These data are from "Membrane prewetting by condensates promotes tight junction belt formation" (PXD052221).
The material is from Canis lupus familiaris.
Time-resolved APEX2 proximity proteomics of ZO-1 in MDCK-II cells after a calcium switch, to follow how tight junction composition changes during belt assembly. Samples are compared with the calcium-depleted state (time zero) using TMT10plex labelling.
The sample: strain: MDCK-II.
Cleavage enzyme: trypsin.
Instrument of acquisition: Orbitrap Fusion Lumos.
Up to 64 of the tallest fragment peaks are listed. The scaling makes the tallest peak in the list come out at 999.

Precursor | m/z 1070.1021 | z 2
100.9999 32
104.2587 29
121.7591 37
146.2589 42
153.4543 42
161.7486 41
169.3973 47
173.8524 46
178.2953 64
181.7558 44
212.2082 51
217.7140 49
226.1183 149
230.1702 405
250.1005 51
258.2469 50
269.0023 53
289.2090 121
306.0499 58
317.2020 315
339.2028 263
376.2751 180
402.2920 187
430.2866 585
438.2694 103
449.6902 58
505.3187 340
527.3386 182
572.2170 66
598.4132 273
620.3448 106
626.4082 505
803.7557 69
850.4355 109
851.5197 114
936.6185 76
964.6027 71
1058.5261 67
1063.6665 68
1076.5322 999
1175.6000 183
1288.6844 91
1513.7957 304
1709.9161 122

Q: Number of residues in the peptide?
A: Number of residues: 15.

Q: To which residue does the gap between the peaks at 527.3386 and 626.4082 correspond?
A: The match is valine (V): gap 99.0696, residue mass 99.0684.

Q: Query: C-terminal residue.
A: K (lysine).

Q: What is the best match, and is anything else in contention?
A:
1) [TMT6plex]-SLPVPQLVPETEDEK[TMT6plex]	0.99

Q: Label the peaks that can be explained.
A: 226.1183 -> int PQ; 230.1702 -> cleaved tag; 289.2090 -> a_1; 317.2020 -> b_1; 339.2028 -> int PQL; 376.2751 -> y_1; 402.2920 -> a_2; 430.2866 -> b_2; 438.2694 -> int VPQL; 505.3187 -> y_2; 527.3386 -> b_3; 572.2170 -> int PETED; 598.4132 -> a_4; 620.3448 -> y_3; 626.4082 -> b_4; 850.4355 -> y_5; 851.5197 -> b_6; 964.6027 -> b_7; 1058.5261 -> y_7-H2O; 1063.6665 -> b_8; 1076.5322 -> y_7; 1175.6000 -> y_8; 1288.6844 -> y_9; 1513.7957 -> y_11; 1709.9161 -> y_13

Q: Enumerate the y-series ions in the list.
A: y1, y2, y3, y5, y7, y8, y9, y11 and y13.

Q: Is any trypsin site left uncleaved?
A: Count: 0.

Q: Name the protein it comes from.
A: palmitoyl-CoA hydrolase (ACOT7, A0A8I3S7U1), residues 458 to 472.

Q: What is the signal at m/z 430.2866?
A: The signal at m/z 430.2866 corresponds to b_2, namely the first 2 residues (SL), charge 1+.